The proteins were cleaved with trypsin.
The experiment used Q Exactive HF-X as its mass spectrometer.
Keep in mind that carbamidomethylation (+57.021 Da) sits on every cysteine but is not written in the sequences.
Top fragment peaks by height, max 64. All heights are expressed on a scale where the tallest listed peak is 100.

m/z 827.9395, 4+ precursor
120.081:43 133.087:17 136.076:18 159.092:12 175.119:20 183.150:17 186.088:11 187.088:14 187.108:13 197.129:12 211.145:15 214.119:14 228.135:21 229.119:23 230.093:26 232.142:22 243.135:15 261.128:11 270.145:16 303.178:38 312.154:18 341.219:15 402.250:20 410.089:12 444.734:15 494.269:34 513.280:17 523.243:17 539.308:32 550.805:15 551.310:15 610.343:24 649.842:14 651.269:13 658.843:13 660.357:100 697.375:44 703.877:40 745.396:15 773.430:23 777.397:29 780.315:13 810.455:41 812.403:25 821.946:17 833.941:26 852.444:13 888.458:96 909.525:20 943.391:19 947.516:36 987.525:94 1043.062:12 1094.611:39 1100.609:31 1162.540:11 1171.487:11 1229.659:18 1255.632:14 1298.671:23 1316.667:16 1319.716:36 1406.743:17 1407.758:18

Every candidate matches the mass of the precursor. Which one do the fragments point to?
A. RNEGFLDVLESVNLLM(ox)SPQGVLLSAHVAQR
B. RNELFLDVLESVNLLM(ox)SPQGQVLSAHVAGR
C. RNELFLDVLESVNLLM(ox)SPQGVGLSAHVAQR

Candidate B, RNELFLDVLESVNLLM(ox)SPQGQVLSAHVAGR. Count the b and y ions that match: 3 for A, 29 for B and 23 for C.

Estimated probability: 0.99
Peak identities: immonium F (120.081) | y1 (175.119) | internal QG (186.088) | internal SV (187.108) | internal VN (214.119) | internal NL (228.135) | internal LD (229.119) | y2 (232.142) | internal EL (243.135) | internal LM(ox) (261.128) | y3 (303.178) | internal NLL (341.219) | y4 (402.250) | b7 2+ (444.734) | b8 2+ (494.269) | b4 (513.280) | y5 (539.308) | b9 2+ (550.805) | b9 2+ 13C (551.310) | y6 (610.343) | b11-H2O 2+ (649.842) | b11 2+ (658.843) | b5 (660.357) | y7 (697.375) | y14 2+ (703.877) | y15-CH4SO 2+ (745.396) | b6 (773.430) | y15 2+ (777.397) | y8 (810.455) | b14 2+ (821.946) | y16 2+ (833.941) | b7 (888.458) | y9 (909.525) | y18 2+ (947.516) | b8 (987.525) | y11 (1094.611) | b9 (1100.609) | b10 (1229.659) | b11-H2O (1298.671) | b11 (1316.667) | y13 (1319.716) | y14 (1406.743) | y14 13C (1407.758)